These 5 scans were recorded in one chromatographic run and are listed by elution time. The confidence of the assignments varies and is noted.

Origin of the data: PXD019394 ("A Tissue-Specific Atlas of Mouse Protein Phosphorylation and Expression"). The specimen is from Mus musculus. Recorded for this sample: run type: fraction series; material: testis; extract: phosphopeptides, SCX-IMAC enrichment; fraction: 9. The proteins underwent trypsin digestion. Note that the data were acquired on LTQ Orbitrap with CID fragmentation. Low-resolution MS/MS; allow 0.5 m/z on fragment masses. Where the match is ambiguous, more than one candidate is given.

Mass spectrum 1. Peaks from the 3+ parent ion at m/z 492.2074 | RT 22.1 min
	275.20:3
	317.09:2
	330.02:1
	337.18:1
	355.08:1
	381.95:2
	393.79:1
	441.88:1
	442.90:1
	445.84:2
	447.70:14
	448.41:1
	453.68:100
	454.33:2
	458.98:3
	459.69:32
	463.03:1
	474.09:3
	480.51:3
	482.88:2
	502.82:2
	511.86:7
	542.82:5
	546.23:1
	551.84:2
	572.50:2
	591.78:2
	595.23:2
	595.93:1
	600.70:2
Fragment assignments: 459.69 is p-H3PO4+++, 511.86 is y8++, 275.20 is y2, 551.84 is b10-H3PO4++, 454.33 is y7-H2O++
ID: [Gln->pyro-Glu]-QSSS[Phospho]PYEDKDKK (95%)
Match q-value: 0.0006

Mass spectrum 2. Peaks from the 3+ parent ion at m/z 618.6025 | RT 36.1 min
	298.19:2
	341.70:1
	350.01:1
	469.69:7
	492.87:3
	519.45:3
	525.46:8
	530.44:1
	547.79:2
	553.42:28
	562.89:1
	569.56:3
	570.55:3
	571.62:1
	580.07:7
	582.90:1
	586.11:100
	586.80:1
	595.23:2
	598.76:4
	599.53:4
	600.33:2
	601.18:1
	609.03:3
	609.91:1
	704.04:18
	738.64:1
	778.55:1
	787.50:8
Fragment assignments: 586.11 is p-H3PO4+++, 704.04 is y13++, 525.46 is y14+++, 787.50 is y14++, 469.69 is y13+++, 598.76 is y11++
ID: S[Phospho]LS[Phospho]PLGGRDESPVSHR (90%)
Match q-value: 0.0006

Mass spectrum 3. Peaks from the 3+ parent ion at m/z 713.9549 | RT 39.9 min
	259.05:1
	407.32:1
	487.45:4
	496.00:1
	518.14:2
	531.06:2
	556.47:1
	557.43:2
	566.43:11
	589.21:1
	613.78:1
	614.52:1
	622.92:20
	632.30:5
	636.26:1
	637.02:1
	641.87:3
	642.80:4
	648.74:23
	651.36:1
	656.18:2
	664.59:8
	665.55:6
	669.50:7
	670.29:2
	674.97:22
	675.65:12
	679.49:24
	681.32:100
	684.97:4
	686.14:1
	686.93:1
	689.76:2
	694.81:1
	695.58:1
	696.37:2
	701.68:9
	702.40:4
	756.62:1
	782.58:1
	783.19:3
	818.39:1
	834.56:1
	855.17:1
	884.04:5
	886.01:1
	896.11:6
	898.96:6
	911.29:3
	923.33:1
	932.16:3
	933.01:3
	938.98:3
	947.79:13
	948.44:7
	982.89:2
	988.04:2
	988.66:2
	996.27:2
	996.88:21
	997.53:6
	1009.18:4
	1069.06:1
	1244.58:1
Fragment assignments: 681.32 is p-H3PO4+++, 679.49 is b12++, 996.88 is b17++, 622.92 is b11++, 947.79 is b17-H3PO4++, 566.43 is b10++, 896.11 is y7, 1009.18 is y8, 684.97 is y6-H3PO4, 487.45 is b8++, 911.29 is y8-H3PO4, 783.19 is y6, 531.06 is b9++, 988.04 is b17-H2O++, 686.14 is y6-H3PO4 iso1
ID: LKSDHTYQSALLS[Phospho]GS[Phospho]DEE (90%)
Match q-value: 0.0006

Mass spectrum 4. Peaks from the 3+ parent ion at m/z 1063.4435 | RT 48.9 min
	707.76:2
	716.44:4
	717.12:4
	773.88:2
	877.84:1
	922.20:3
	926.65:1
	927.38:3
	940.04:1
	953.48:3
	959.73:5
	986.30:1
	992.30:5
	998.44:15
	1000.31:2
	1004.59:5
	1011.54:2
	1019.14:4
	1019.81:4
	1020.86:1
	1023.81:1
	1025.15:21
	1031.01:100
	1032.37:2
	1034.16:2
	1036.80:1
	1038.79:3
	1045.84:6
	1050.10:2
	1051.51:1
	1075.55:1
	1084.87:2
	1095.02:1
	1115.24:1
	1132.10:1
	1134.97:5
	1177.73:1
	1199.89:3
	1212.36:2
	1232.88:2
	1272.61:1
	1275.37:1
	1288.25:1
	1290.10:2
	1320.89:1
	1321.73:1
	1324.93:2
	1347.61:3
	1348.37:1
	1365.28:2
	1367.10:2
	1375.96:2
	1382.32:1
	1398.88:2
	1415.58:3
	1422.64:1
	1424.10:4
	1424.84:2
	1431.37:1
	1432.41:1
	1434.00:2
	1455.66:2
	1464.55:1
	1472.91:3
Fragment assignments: 1031.01 is p-H3PO4+++, 1045.84 is b18-H3PO4++, 992.30 is y24+++, 1134.97 is y19++, 1424.10 is b24-H3PO4++, 716.44 is y12++, 1347.61 is y22++, 773.88 is y13++
ID: TLLS[Phospho]DT[Phospho]ETEC[Carbamidomethyl]GC[Carbamidomethyl]DDSKTDISWLKEPK (45%); alternatively T[Phospho]LLSDT[Phospho]ETEC[Carbamidomethyl]GC[Carbamidomethyl]DDSKTDISWLKEPK (30%); alternatively T[Phospho]LLS[Phospho]DTETEC[Carbamidomethyl]GC[Carbamidomethyl]DDSKTDISWLKEPK (15%)
The site of the modification is ambiguous.

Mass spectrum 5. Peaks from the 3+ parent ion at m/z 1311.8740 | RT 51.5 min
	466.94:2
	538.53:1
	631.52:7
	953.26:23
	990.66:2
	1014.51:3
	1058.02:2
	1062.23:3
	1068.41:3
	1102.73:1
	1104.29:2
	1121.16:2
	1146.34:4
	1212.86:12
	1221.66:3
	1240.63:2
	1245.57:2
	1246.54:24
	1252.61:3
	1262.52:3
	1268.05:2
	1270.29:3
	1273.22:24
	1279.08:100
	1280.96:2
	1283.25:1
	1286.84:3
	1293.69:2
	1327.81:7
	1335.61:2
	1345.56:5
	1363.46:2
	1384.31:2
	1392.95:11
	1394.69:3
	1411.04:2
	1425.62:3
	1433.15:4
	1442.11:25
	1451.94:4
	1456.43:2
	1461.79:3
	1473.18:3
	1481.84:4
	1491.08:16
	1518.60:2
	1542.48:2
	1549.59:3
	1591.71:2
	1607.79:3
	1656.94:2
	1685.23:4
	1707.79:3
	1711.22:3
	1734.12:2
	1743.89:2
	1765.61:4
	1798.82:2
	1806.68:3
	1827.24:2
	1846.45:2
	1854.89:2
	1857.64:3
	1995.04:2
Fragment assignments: 1279.08 is p-H3PO4+++, 1442.11 is b25-H3PO4++, 953.26 is y9, 1491.08 is b25++, 1212.86 is b21-H3PO4++, 1327.81 is b23-H3PO4++, 1345.56 is y24-H3PO4++, 1451.94 is y25++, 1685.23 is y30-H3PO4++, 1146.34 is b10, 1068.41 is y10, 1270.29 is b22-H3PO4++, 1607.79 is b28-H3PO4++, 1707.79 is b30-H3PO4++, 1245.57 is y22-H3PO4++, 1798.82 is y31++, 1734.12 is y30++, 1121.16 is b19++, 1384.31 is b24-H3PO4++, 990.66 is y18-H3PO4++
ID: HSLEAGYIC[Carbamidomethyl]DAES[Phospho]DLDERVS[Phospho]DDDLDPSFTVSTSK (98%)
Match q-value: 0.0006